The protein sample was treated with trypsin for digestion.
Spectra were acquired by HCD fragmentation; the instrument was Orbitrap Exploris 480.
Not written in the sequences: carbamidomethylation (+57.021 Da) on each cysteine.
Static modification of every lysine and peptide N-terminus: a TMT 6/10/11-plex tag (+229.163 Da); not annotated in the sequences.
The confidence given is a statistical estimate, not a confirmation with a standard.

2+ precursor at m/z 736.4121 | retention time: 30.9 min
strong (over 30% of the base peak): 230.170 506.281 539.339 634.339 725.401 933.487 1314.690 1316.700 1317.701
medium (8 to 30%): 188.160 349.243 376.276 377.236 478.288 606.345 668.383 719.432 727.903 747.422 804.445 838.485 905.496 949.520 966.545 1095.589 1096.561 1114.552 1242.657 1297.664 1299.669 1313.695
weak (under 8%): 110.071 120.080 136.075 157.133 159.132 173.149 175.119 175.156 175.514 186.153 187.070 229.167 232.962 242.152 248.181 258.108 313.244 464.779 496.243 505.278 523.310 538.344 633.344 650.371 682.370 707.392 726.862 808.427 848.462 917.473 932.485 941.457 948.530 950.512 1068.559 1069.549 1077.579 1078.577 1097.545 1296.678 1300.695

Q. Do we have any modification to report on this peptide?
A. No reportable modification.

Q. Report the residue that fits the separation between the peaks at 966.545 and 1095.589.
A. The gap is 129.044, which matches glutamate (E), residue mass 129.043.

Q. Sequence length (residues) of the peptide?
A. 8 residues in total.

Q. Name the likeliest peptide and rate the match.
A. FEQLGEYK
Assignment confidence: very strong
Runners-up: n/a

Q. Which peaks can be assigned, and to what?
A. 120.080 imm F, 136.075 imm Y, 187.070 internal-GE, 230.170 cleaved tag, 242.152 internal-QL, 258.108 internal-EQ, 349.243 a(1), 376.276 y(1), 377.236 b(1), 478.288 a(2), 506.281 b(2), 539.339 y(2), 606.345 a(3), 634.339 b(3), 650.371 y(3)-H2O, 668.383 y(3), 707.392 y(4)-H2O, 719.432 a(4), 725.401 y(4), 727.903 parent-NH3++, 747.422 b(4), 804.445 b(5), 838.485 y(5), 905.496 a(6), 933.487 b(6), 948.530 y(6)-H2O, 949.520 y(6)-NH3, 966.545 y(6), 1077.579 y(7)-H2O, 1078.577 y(7)-H2O isotope, 1095.589 y(7)